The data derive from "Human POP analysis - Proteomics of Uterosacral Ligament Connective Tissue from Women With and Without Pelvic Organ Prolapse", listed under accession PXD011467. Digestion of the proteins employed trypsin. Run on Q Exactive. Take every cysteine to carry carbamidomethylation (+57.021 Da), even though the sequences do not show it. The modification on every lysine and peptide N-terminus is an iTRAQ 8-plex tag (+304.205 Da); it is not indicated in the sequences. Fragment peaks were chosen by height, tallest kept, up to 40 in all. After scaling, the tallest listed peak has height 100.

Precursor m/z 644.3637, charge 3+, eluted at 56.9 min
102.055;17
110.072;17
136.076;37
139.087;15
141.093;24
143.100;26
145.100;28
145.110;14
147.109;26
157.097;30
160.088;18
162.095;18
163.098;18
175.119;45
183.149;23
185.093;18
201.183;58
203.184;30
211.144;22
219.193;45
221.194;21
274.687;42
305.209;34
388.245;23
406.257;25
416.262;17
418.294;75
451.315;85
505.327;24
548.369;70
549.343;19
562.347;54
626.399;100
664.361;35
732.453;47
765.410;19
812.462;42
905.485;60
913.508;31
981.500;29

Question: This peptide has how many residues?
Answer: The peptide is 15 residues long.

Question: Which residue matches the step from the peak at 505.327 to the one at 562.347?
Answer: gap=57.020; residue=glycine (G); residue mass=57.021

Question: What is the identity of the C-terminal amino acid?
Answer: R = arginine.

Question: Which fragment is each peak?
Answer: 175.119 y1 | 416.262 y3 | 626.399 y5 | 812.462 y7 | 913.508 y8 | 406.257 b1 | 505.327 b2 | 562.347 b3 | 905.485 b6 | 102.055 imm E

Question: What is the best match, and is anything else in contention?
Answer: TVGIDDLTGEPLIQR (very high, 99%)

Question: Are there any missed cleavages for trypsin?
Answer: Zero.

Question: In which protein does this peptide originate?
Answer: GTP:AMP phosphotransferase AK3, mitochondrial (AK3, Q9UIJ7), residues 147 to 161.